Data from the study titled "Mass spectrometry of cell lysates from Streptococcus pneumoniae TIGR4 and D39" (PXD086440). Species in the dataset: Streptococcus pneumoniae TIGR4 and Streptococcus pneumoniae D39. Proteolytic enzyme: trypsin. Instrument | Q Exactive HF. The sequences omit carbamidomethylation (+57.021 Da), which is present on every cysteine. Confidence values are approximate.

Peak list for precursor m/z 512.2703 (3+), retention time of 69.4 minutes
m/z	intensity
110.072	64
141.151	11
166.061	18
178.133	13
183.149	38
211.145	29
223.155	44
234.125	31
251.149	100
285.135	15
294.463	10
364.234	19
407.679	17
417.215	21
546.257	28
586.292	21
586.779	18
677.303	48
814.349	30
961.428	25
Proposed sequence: LHIPIFHMEAGNR
Conf.: high
Could also be: none in contention
Mods: none
Chemical formula: C69H107N21O17S
Calculated monoisotopic mass: 1533.7875 Da
Error: +1.1 ppm
Explained intensity: 83%
Cleavages seen: 7 of 12
Species: Streptococcus pneumoniae
Observed mass: 1533.789 Da
Ion assignments: H immonium 110.072; int(IP-CO) 183.149; int(IP) 211.145; a(2) 223.155; b(2) 251.149; int(FH) 285.135; b(3) 364.234; y(7) 2+ 407.679; y(4) 417.215; y(5) 546.257; y(10) 2+ 586.292; y(6) 677.303; y(7) 814.349; y(8) 961.428